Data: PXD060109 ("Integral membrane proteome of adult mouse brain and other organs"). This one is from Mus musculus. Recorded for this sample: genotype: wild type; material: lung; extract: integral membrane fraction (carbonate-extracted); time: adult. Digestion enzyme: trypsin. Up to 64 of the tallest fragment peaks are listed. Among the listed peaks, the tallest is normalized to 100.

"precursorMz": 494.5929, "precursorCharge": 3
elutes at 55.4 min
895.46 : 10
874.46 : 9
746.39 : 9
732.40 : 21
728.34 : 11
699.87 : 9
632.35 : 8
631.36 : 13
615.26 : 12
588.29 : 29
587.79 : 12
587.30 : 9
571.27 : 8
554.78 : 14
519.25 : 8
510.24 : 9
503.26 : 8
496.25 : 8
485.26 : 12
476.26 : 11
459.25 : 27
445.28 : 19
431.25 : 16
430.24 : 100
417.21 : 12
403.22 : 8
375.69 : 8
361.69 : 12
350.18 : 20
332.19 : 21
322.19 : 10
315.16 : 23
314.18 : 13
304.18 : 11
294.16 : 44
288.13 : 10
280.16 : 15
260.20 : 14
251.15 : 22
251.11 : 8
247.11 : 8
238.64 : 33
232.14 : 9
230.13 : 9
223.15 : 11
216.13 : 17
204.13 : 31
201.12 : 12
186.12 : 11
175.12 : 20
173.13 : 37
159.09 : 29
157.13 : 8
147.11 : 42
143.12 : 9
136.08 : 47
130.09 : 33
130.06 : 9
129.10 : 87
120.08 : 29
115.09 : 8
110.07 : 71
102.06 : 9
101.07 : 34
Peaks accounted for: 147.11 y1; 204.13 y2; 332.19 y3; 445.28 y4; 631.36 y5; 732.40 y6; 895.46 y7; 251.15 b2; 322.19 b3; 459.25 b4; 230.13 b4^2; 587.30 b5; 294.16 b5^2; 375.69 b6^2; 519.25 b8^2; 129.10 y1-H2O; 130.09 y1-NH3; 186.12 y2-H2O; 314.18 y3-H2O; 315.16 y3-NH3; 503.26 y8-H2O^2; 304.18 b3-H2O; 417.21 b7-H2O^2; 510.24 b8-H2O^2; 223.15 a2; 431.25 a4; 288.13 int. TW; 101.07 imm(Q); 110.07 imm(H); 136.08 imm(Y); 159.09 imm(W)
First choice: HLAHQYTWIQGK
ID confidence: 99%
Elemental formula: C69H100N20O17; Monoisotopic mass: 1480.7575 Da; Backbone bonds with an ion: 10 of 11; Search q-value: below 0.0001; Source protein: ADP-ribosyl cyclase/cyclic ADP-ribose hydrolase 1 (Cd38, P56528); Organism: Mus musculus; Precursor neutral mass: 1480.757 Da